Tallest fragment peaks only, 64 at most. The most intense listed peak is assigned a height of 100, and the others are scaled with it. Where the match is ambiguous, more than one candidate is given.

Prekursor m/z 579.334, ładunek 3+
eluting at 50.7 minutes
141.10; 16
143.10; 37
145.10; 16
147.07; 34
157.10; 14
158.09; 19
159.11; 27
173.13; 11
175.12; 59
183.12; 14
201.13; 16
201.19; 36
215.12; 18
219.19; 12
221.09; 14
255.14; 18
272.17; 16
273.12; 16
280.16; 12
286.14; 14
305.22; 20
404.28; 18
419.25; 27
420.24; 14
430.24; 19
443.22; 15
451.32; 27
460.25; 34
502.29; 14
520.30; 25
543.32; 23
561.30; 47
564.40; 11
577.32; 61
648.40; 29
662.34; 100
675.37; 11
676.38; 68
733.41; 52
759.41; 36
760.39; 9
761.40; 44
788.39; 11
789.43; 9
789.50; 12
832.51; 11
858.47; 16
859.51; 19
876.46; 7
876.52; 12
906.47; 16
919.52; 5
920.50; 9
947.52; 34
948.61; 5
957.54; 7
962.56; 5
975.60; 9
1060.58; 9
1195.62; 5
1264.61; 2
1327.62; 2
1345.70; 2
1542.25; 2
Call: (itraq8)-NTGVISVVTTGLDR (confidence 0.99)
Chemical formula: C67[13C]7H130N21[15N]O25 | Monoisotopic mass: 1734.9783 Da | Protein's organism: Homo sapiens | Measured neutral mass: 1734.980 Da | Stretches of unproven order: G11-D13
Peak labels: 175.12 = y1 | 460.25 = y4 | 561.30 = y5 | 662.34 = y6 | 761.40 = y7 | 947.52 = y9 | 1060.58 = y10 | 419.25 = b1 | 520.30 = b2 | 577.32 = b3 | 676.38 = b4 | 876.52 = b6 | 158.09 = y1-NH3 | 273.12 = y2-NH3 | 443.22 = y4-NH3 | 502.29 = b2-H2O | 957.54 = b7-H2O

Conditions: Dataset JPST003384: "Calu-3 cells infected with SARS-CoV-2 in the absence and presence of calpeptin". The sample was prepared from Homo sapiens. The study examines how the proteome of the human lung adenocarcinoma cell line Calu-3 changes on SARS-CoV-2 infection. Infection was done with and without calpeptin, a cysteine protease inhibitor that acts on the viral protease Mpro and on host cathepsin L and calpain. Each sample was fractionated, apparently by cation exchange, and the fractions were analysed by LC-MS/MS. Recorded for this sample: strain: Calu-3; material: cells. Cleavage enzyme: trypsin. The instrument was TripleTOF 5600.